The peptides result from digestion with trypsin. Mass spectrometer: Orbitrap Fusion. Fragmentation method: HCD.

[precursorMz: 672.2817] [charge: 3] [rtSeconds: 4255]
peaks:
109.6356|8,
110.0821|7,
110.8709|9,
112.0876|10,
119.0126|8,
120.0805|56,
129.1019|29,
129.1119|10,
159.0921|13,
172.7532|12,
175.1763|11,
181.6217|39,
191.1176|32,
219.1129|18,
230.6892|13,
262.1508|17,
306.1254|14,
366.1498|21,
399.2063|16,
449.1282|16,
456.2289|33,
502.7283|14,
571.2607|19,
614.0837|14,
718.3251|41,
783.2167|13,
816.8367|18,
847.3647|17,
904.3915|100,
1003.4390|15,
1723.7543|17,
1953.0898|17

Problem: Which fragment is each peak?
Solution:
262.1508 → y2
399.2063 → y3
456.2289 → y4
571.2607 → y5
718.3251 → y6
847.3647 → y7
904.3915 → y8
219.1129 → b2
366.1498 → b3
816.8367 → y15-NH3^2+
191.1176 → a2
112.0876 → imm. R-NH3
120.0805 → imm. F
129.1119 → imm. R
159.0921 → imm. W

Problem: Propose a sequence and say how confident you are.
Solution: {"AFM(ox)WDSGSNVGEFDGHSR": "99%"}

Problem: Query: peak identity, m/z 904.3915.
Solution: m/z 904.3915, ion y8, the last 8 residues (GEFDGHSR), charge 1+.

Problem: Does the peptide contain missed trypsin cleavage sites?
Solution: None.

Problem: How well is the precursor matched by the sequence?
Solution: Against the calculated m/z of 672.2831, the error is -2.1 ppm.